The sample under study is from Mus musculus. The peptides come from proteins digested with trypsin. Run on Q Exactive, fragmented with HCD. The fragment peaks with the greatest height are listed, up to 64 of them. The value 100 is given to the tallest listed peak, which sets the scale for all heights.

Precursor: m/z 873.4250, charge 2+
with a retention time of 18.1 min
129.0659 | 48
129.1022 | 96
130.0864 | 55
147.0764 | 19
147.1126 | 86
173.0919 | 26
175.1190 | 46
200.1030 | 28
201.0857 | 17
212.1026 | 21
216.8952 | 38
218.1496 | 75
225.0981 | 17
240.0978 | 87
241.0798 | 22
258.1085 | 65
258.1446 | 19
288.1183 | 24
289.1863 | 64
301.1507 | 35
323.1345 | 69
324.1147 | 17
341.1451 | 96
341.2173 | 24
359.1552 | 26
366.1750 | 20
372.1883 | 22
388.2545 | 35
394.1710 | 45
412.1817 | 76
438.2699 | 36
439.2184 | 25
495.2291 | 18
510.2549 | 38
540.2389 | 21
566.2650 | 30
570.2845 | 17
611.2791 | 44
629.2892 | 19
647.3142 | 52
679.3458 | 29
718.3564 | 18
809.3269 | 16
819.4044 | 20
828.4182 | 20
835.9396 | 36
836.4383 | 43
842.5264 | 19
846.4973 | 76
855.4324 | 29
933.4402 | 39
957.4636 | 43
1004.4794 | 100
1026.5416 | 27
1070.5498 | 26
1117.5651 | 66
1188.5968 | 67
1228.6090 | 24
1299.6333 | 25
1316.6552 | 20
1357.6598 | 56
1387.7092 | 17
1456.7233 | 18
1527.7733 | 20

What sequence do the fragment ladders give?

Precursor m/z 873.4250, charge 2+, neutral mass 1744.835 Da.

For the y series, read from the C-terminus and start from water plus a proton (19.018):
y1 147.1126: +128.0948 = K
y3 439.2184: +292.1058 = possibly E + Y
y4 510.2549: +71.0365 = A
y5 647.3142: +137.0593 = H
y6 718.3564: +71.0422 = A
y7 819.4044: +101.0480 = T
y8 933.4402: +114.0358 = N
y9 1004.4794: +71.0392 = A
y10 1117.5651: +113.0857 = L/I
y11 1188.5968: +71.0317 = A
y12 1316.6552: +128.0584 = Q
y13 1387.7092: +71.0540 = A
What remains between the final y ion and the whole peptide (MH+)? 358.13 = a gap, not read here

b ions, from the N-terminus, starting at a proton (1.007):
b2 258.1085: +257.1012 = possibly A + W, or E + Q
b3 359.1552: +101.0467 = T
b? 629.2892: +270.1340 = possibly N + R

Sequence with mass gaps: (257.1012 Da)TAQALANTAHA(292.1058 Da)K. I and L are not distinguished.

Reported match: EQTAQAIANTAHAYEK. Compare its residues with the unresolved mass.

257.1012 Da is EQ, whose residues add up to 257.101.
292.1058 Da is YE, whose residues add up to 292.106.
Total: 1744.838 Da calculated, 1744.835 Da from the precursor.

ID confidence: 99%
Identified fragments: {"129.1022": "y(1)-18", "130.0864": "y(1)-17", "147.1126": "y(1)", "173.0919": "internal TA", "200.1030": "internal AQ", "240.0978": "b(2)-18", "241.0798": "b(2)-17", "258.1085": "b(2)", "258.1446": "y(2)-18", "301.1507": "internal QTA", "341.1451": "b(3)-18", "359.1552": "b(3)", "372.1883": "internal TAQA", "412.1817": "b(4)-18", "439.2184": "y(3)", "510.2549": "y(4)", "540.2389": "b(5)-18", "611.2791": "b(6)-18", "629.2892": "b(6)", "647.3142": "y(5)", "718.3564": "y(6)", "819.4044": "y(7)", "933.4402": "y(8)", "1004.4794": "y(9)", "1117.5651": "y(10)", "1188.5968": "y(11)", "1299.6333": "y(12)-17", "1316.6552": "y(12)", "1387.7092": "y(13)"}